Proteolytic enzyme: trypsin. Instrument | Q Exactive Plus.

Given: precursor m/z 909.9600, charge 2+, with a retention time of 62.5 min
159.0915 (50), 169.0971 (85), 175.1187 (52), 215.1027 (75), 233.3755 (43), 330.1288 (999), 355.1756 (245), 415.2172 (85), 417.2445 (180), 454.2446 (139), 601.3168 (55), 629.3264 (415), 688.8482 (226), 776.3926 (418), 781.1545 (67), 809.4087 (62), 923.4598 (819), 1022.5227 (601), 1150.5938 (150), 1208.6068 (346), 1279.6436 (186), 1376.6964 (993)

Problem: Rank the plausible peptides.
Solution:
  VDDLPAWVFFPDIER | 99%

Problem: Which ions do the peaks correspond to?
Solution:
ion	m/z
imm(W)	159.0915
int(PA)	169.0971
y1	175.1187
b2	215.1027
b3	330.1288
int(PAW)	355.1756
y3	417.2445
int(PAWV)	454.2446
y5	629.3264
y11^2+	688.8482
y6	776.3926
y7	923.4598
y8	1022.5227
y9	1208.6068
y10	1279.6436
y11	1376.6964

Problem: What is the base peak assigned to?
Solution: The peak at m/z 330.1288 comes from b3, that is, the first 3 residues (VDD), charge 1+.

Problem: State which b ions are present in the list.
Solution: b2 and b3.

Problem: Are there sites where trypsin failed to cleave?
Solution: No missed cleavages.